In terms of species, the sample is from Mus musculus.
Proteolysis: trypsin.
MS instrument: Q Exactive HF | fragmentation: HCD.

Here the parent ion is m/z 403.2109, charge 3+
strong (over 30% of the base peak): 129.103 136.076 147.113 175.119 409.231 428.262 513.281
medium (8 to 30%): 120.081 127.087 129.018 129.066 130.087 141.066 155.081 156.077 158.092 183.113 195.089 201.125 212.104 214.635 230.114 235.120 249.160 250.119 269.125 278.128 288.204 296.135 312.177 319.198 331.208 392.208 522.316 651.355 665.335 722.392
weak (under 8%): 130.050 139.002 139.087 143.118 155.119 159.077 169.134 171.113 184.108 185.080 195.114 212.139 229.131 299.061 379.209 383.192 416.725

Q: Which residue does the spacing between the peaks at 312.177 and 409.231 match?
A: The step is 97.054; proline (P) has residue mass 97.053 and matches it.

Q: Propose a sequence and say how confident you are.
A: GAAGTQAELPHR
Estimated confidence: 99%

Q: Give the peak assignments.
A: 175.119 y1; 409.231 y3; 129.066 b2; 522.316 y4; 722.392 y6; 651.355 y5; 158.092 y1-NH3; 312.177 y2; 212.104 int(AGT-H2O); 230.114 int(AGT); 392.208 y3-NH3; 416.725 y7-H2O++